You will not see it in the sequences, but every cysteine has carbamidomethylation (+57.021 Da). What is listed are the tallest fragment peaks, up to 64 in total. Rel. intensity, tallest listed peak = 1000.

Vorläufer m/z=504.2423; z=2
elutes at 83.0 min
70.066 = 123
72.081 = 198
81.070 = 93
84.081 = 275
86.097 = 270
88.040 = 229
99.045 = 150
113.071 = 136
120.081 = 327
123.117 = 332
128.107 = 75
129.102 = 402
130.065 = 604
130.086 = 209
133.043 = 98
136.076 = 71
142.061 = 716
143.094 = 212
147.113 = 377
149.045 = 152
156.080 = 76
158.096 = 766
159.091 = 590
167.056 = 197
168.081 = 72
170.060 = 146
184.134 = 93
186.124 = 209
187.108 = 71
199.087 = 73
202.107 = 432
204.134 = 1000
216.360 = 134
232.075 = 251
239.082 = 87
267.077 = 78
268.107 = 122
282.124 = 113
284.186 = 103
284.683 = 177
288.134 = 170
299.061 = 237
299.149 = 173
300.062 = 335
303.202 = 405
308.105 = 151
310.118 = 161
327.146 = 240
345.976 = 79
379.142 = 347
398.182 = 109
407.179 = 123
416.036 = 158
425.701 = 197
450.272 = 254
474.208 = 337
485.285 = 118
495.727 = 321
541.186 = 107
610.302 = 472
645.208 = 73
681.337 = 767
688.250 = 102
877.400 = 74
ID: [Delta:H(2)C(2)]-NWACFVGK (prob. 70%)
Observed mass: 1006.470 Da
Matched peaks:
70.066 = 123 = none
72.081 = 198 = imm V
81.070 = 93 = none
84.081 = 275 = imm K-NH3
86.097 = 270 = none
88.040 = 229 = none
99.045 = 150 = none
113.071 = 136 = a(1)
120.081 = 327 = imm F
123.117 = 332 = none
128.107 = 75 = none
129.102 = 402 = y(1)-H2O
130.065 = 604 = none
130.086 = 209 = y(1)-NH3
133.043 = 98 = imm C(cam)
136.076 = 71 = none
142.061 = 716 = none
143.094 = 212 = none
147.113 = 377 = y(1)
149.045 = 152 = none
156.080 = 76 = none
158.096 = 766 = none
159.091 = 590 = imm W
167.056 = 197 = none
168.081 = 72 = none
170.060 = 146 = none
184.134 = 93 = none
186.124 = 209 = y(2)-H2O
187.108 = 71 = y(2)-NH3
199.087 = 73 = none
202.107 = 432 = none
204.134 = 1000 = y(2)
216.360 = 134 = none
232.075 = 251 = int AC
239.082 = 87 = none
267.077 = 78 = none
268.107 = 122 = none
282.124 = 113 = none
284.186 = 103 = none
284.683 = 177 = none
288.134 = 170 = none
299.061 = 237 = none
299.149 = 173 = a(2)
300.062 = 335 = none
303.202 = 405 = y(3)
308.105 = 151 = int CF
310.118 = 161 = b(2)-NH3
327.146 = 240 = b(2)
345.976 = 79 = none
379.142 = 347 = int ACF
398.182 = 109 = b(3)
407.179 = 123 = none
416.036 = 158 = none
425.701 = 197 = y(7)-NH3++
450.272 = 254 = y(4)
474.208 = 337 = none
485.285 = 118 = none
495.727 = 321 = p-NH3++
541.186 = 107 = b(4)-NH3
610.302 = 472 = y(5)
645.208 = 73 = none
681.337 = 767 = y(6)
688.250 = 102 = b(5)-NH3
877.400 = 74 = none

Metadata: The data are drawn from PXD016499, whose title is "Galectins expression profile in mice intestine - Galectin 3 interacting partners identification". The sample material stems from Mus musculus. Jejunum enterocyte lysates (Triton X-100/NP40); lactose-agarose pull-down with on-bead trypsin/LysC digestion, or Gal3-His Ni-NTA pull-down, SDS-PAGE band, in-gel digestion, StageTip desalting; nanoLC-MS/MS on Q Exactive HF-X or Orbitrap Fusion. Digested with trypsin. Peptide fragmentation: HCD.